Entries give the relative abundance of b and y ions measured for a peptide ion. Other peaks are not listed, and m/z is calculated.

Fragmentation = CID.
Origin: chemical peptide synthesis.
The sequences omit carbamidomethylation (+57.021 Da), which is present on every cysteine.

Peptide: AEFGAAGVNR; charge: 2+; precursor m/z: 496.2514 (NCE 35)
[
175.119 | 100 = y(1)
201.087 | 1999 = b(2)
289.162 | 1300 = y(2)
348.155 | 1200 = b(3)
388.230 | 800 = y(3)
396.212 | 9999 = y(8) 2+
405.177 | 500 = b(4)
445.252 | 5000 = y(4)
460.733 | 200 = y(9) 2+
476.214 | 2800 = b(5)
516.289 | 4499 = y(5)
547.251 | 2800 = b(6)
587.326 | 1300 = y(6)
604.273 | 400 = b(7)
644.347 | 3401 = y(7)
703.341 | 900 = b(8)
791.416 | 4499 = y(8)
817.384 | 200 = b(9)
]

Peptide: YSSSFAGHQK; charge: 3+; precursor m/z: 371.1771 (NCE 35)
[
147.113 | 200 = y(1)
206.619 | 100 = y(3) 2+
235.130 | 200 = y(4) 2+
251.103 | 1500 = b(2)
270.648 | 400 = y(5) 2+
275.171 | 300 = y(2)
344.182 | 600 = y(6) 2+
387.698 | 800 = y(7) 2+
412.230 | 100 = y(3)
419.180 | 100 = b(8) 2+
431.214 | 9999 = y(8) 2+
469.252 | 600 = y(4)
474.730 | 9198 = y(9) 2+
540.289 | 400 = y(5)
572.235 | 200 = b(5)
687.357 | 100 = y(6)
]

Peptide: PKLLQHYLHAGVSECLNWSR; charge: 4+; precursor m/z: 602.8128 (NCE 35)
[
224.619 | 200 = y(3) 2+
226.155 | 200 = b(2)
262.151 | 1200 = y(2)
281.640 | 800 = y(4) 2+
338.182 | 200 = y(5) 2+
359.224 | 100 = b(6) 2+
418.198 | 1500 = y(6) 2+
420.240 | 200 = b(11) 3+
440.756 | 200 = b(7) 2+
448.230 | 5000 = y(3)
453.263 | 600 = b(12) 3+
482.719 | 600 = y(7) 2+
497.298 | 500 = b(8) 2+
510.249 | 300 = y(13) 3+
525.288 | 4299 = b(14) 3+
526.235 | 600 = y(8) 2+
562.273 | 9901 = y(4)
564.603 | 800 = y(14) 3+
565.827 | 1200 = b(9) 2+
575.769 | 700 = y(9) 2+
578.631 | 9999 = b(15) 3+
580.382 | 800 = b(5)
616.326 | 1999 = b(16) 3+
629.856 | 400 = b(11) 2+
639.798 | 600 = y(11) 2+
654.340 | 8900 = b(17) 3+
675.357 | 3300 = y(5)
679.391 | 1899 = b(12) 2+
690.671 | 200 = y(17) 3+
708.328 | 200 = y(12) 2+
722.907 | 2099 = b(13) 2+
728.365 | 500 = y(18) 3+
745.377 | 800 = b(19) 3+
764.870 | 200 = y(13) 2+
787.428 | 5000 = b(14) 2+
835.388 | 1400 = y(6)
846.402 | 100 = y(14) 2+
867.443 | 7797 = b(15) 2+
914.931 | 300 = y(15) 2+
923.985 | 2800 = b(16) 2+
981.007 | 1700 = b(17) 2+
993.588 | 100 = b(8)
]

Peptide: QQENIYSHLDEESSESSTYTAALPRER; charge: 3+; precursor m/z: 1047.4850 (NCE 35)
[
371.222 | 100 = y(6) 2+
406.741 | 100 = y(7) 2+
457.264 | 300 = y(8) 2+
538.796 | 500 = y(9) 2+
557.315 | 600 = y(4)
589.320 | 300 = y(10) 2+
614.783 | 100 = b(10) 2+
632.836 | 200 = y(11) 2+
670.399 | 300 = y(5)
676.352 | 1600 = y(12) 2+
740.873 | 200 = y(13) 2+
741.437 | 400 = y(6)
743.826 | 300 = b(12) 2+
776.357 | 300 = b(6)
784.389 | 400 = y(14) 2+
787.342 | 300 = b(13) 2+
812.474 | 200 = y(7)
827.905 | 2600 = y(15) 2+
830.858 | 300 = b(14) 2+
863.389 | 100 = b(7)
892.427 | 1500 = y(16) 2+
895.379 | 100 = b(15) 2+
913.521 | 200 = y(8)
938.895 | 300 = b(16) 2+
956.948 | 3401 = y(17) 2+
982.411 | 700 = b(17) 2+
1000.448 | 300 = b(8)
1014.461 | 3100 = y(18) 2+
1032.935 | 500 = b(18) 2+
1071.003 | 2199 = y(19) 2+
1113.532 | 200 = b(9)
1114.467 | 200 = b(19) 2+
1139.533 | 3300 = y(20) 2+
1177.632 | 200 = y(10)
1183.049 | 6801 = y(21) 2+
1228.559 | 300 = b(10)
1236.028 | 200 = b(22) 2+
1264.664 | 9999 = y(11)
1321.122 | 1700 = y(23) 2+
1341.096 | 500 = b(24) 2+
1357.602 | 100 = b(11)
1378.144 | 1899 = y(24) 2+
1442.665 | 1899 = y(25) 2+
1483.668 | 300 = b(26) 2+
1486.645 | 100 = b(12)
]

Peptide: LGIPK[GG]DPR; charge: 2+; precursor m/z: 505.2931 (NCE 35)
[
175.119 | 400 = y(1)
272.172 | 9999 = y(2)
284.197 | 300 = b(3)
363.698 | 2099 = y(5) 2+
420.240 | 300 = y(6) 2+
448.751 | 200 = y(7) 2+
726.389 | 1899 = y(5)
738.414 | 8100 = b(6)
]

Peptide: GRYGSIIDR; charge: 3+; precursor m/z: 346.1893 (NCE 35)
[
175.119 | 200 = y(1)
202.119 | 3000 = y(3) 2+
258.661 | 1100 = y(4) 2+
261.127 | 500 = b(5) 2+
290.146 | 2500 = y(2)
302.177 | 200 = y(5) 2+
317.669 | 5097 = b(6) 2+
374.211 | 2300 = b(7) 2+
403.230 | 9999 = y(3)
434.215 | 200 = b(4)
516.314 | 500 = y(4)
521.247 | 1100 = b(5)
634.331 | 2099 = b(6)
]

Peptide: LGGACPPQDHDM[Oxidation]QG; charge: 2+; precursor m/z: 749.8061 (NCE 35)
[
228.134 | 200 = b(3)
299.171 | 400 = b(4)
351.133 | 500 = y(3)
459.202 | 2400 = b(5)
466.160 | 200 = y(4)
472.182 | 200 = y(8) 2+
520.709 | 400 = y(9) 2+
556.255 | 200 = b(6)
574.743 | 100 = b(11) 2+
600.724 | 1800 = y(10) 2+
603.219 | 1000 = y(5)
636.243 | 200 = y(11) 2+
648.261 | 400 = b(12) 2+
653.308 | 100 = b(7)
664.753 | 800 = y(12) 2+
693.264 | 300 = y(13) 2+
712.290 | 1600 = b(13) 2+
718.246 | 4199 = y(6)
781.366 | 300 = b(8)
896.393 | 400 = b(9)
943.357 | 900 = y(8)
1033.452 | 400 = b(10)
1040.410 | 9999 = y(9)
1148.479 | 500 = b(11)
1200.441 | 900 = y(10)
1295.514 | 300 = b(12)
]

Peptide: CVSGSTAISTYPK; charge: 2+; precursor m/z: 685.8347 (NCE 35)
[
244.166 | 816 = y(2)
260.106 | 1632 = b(2)
347.138 | 612 = b(3)
354.700 | 408 = y(6) 2+
404.160 | 204 = b(4)
407.229 | 1020 = y(3)
440.742 | 612 = y(8) 2+
491.192 | 1020 = b(5)
508.277 | 816 = y(4)
512.769 | 1020 = y(10) 2+
556.285 | 816 = y(11) 2+
592.240 | 612 = b(6)
595.309 | 3264 = y(5)
605.819 | 408 = y(12) 2+
663.277 | 1837 = b(7)
708.393 | 1428 = y(6)
776.361 | 816 = b(8)
779.430 | 1224 = y(7)
863.393 | 408 = b(9)
880.477 | 2654 = y(8)
964.440 | 408 = b(10)
967.509 | 1224 = y(9)
1024.531 | 2245 = y(10)
1111.563 | 9999 = y(11)
1127.504 | 1837 = b(11)
1224.557 | 408 = b(12)
]

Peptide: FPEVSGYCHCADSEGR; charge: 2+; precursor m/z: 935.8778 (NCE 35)
[
361.183 | 500 = y(3)
374.171 | 1800 = b(3)
448.215 | 9701 = y(4)
466.188 | 200 = y(8) 2+
473.239 | 1500 = b(4)
539.227 | 300 = b(9) 2+
546.203 | 1300 = y(9) 2+
560.271 | 1400 = b(5)
563.242 | 1500 = y(5)
617.293 | 600 = b(6)
619.242 | 200 = b(10) 2+
634.279 | 1500 = y(6)
654.760 | 200 = b(11) 2+
656.246 | 800 = y(11) 2+
699.762 | 3899 = y(12) 2+
749.296 | 8100 = y(13) 2+
780.356 | 900 = b(7)
794.310 | 4699 = y(7)
813.817 | 5600 = y(14) 2+
820.311 | 1200 = b(14) 2+
848.822 | 300 = b(15) 2+
862.344 | 9301 = y(15) 2+
931.369 | 800 = y(8)
940.387 | 400 = b(8)
1077.446 | 3000 = b(9)
1091.399 | 7299 = y(9)
1237.476 | 1300 = b(10)
1254.463 | 3401 = y(10)
1308.514 | 1100 = b(11)
1311.484 | 6401 = y(11)
1398.516 | 9999 = y(12)
1423.541 | 7402 = b(12)
1497.585 | 1400 = y(13)
1510.573 | 300 = b(13)
1626.627 | 1800 = y(14)
1639.615 | 3200 = b(14)
1696.637 | 100 = b(15)
]

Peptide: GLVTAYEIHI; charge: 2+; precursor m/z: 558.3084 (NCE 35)
[
171.113 | 400 = b(2)
269.161 | 1300 = y(2)
270.181 | 1899 = b(3)
371.229 | 1700 = b(4)
382.245 | 1100 = y(3)
423.721 | 300 = y(7) 2+
442.266 | 3899 = b(5)
473.256 | 3300 = y(8) 2+
492.761 | 1400 = b(9) 2+
511.287 | 2300 = y(4)
529.798 | 3701 = y(9) 2+
605.329 | 1500 = b(6)
674.351 | 9999 = y(5)
734.372 | 800 = b(7)
745.388 | 3601 = y(6)
846.436 | 7900 = y(7)
847.456 | 4599 = b(8)
945.504 | 1300 = y(8)
984.515 | 900 = b(9)
]

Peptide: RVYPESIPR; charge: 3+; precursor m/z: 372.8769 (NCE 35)
[
175.119 | 700 = y(1)
236.648 | 400 = y(4) 2+
256.177 | 200 = b(2)
258.650 | 800 = b(4) 2+
272.172 | 2800 = y(2)
301.169 | 700 = y(5) 2+
323.171 | 2900 = b(5) 2+
349.695 | 700 = y(6) 2+
366.687 | 9999 = b(6) 2+
385.256 | 500 = y(3)
419.240 | 1999 = b(3)
423.229 | 1100 = b(7) 2+
471.756 | 100 = b(8) 2+
472.288 | 3300 = y(4)
480.761 | 100 = y(8) 2+
516.293 | 1800 = b(4)
601.330 | 400 = y(5)
645.336 | 500 = b(5)
732.367 | 300 = b(6)
]

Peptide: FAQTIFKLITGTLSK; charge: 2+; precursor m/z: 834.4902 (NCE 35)
[
347.229 | 900 = y(3)
448.219 | 1000 = b(4)
480.808 | 100 = y(9) 2+
505.298 | 1200 = y(5)
554.342 | 300 = y(10) 2+
561.303 | 800 = b(5)
582.345 | 200 = b(10) 2+
606.346 | 2900 = y(6)
610.856 | 400 = b(11) 2+
661.408 | 1000 = y(12) 2+
708.372 | 700 = b(6)
717.921 | 200 = b(13) 2+
719.430 | 2500 = y(7)
725.437 | 2199 = y(13) 2+
760.956 | 2199 = y(14) 2+
836.466 | 100 = b(7)
949.551 | 1800 = b(8)
960.609 | 3300 = y(9)
1062.635 | 2199 = b(9)
1107.677 | 9999 = y(10)
1163.682 | 1000 = b(10)
1220.704 | 2500 = b(11)
1321.751 | 2300 = b(12)
1434.836 | 600 = b(13)
1449.868 | 200 = y(13)
1520.905 | 200 = y(14)
1521.868 | 400 = b(14)
]

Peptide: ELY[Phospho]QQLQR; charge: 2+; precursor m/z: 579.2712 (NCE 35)
[
175.119 | 2900 = y(1)
243.134 | 500 = b(2)
303.178 | 9999 = y(2)
336.693 | 200 = y(5) 2+
416.262 | 7201 = y(3)
458.208 | 4499 = y(6) 2+
486.164 | 1400 = b(3)
514.750 | 2199 = y(7) 2+
544.320 | 6201 = y(4)
614.222 | 600 = b(4)
672.379 | 4899 = y(5)
742.281 | 500 = b(5)
855.365 | 700 = b(6)
915.408 | 1899 = y(6)
983.423 | 1400 = b(7)
]